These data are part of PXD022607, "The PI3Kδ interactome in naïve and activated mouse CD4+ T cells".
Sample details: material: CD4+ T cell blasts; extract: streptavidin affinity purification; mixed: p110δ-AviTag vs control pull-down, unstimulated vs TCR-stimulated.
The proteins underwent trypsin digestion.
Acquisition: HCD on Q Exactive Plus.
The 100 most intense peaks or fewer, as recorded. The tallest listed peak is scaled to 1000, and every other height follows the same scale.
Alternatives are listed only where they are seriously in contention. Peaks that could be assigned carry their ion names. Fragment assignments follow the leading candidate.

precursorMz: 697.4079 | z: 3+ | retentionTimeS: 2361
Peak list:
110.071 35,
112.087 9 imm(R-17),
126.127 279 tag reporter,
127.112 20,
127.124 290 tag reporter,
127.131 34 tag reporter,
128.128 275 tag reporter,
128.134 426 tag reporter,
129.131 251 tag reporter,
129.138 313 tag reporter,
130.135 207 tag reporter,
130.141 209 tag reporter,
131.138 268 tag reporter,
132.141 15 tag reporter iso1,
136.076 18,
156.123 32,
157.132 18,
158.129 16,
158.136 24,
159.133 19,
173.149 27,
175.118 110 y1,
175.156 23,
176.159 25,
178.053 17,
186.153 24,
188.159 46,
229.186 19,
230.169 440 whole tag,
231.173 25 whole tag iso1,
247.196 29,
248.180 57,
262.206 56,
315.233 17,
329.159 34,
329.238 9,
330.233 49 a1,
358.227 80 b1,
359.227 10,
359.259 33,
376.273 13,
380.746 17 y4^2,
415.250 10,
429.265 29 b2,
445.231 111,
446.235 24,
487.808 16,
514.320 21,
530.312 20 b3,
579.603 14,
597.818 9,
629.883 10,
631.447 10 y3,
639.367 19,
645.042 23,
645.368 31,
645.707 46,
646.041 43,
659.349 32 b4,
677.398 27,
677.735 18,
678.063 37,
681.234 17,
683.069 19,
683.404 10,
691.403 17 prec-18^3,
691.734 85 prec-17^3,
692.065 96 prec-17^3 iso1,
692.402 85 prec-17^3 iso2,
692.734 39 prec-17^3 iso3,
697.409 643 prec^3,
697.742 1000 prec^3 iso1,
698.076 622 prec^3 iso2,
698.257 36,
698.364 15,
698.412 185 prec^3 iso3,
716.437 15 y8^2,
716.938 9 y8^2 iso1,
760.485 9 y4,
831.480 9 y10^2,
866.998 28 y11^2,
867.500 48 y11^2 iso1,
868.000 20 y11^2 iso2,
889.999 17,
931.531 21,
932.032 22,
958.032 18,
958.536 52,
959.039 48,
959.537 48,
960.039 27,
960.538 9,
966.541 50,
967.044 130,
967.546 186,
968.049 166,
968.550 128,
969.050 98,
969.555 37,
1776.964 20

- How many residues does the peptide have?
  Residue count: 12.

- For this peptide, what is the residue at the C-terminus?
  Residue: arginine (R).

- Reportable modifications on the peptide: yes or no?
  Yes, as follows: a TMT 6/10/11-plex tag on the N-terminus, a TMT 6/10/11-plex tag on K7 and a TMT 6/10/11-plex tag on K11.

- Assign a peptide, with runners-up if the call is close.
  (+229.16)-QATENAK(+229.16)EEVK(+229.16)R
Confidence: very strong, 99%
Alternative assignments: none

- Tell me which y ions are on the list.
  y1, y3, y4, y8, y10 and y11.

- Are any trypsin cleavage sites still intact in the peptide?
  Number missed: 2, directly after K7 and K11.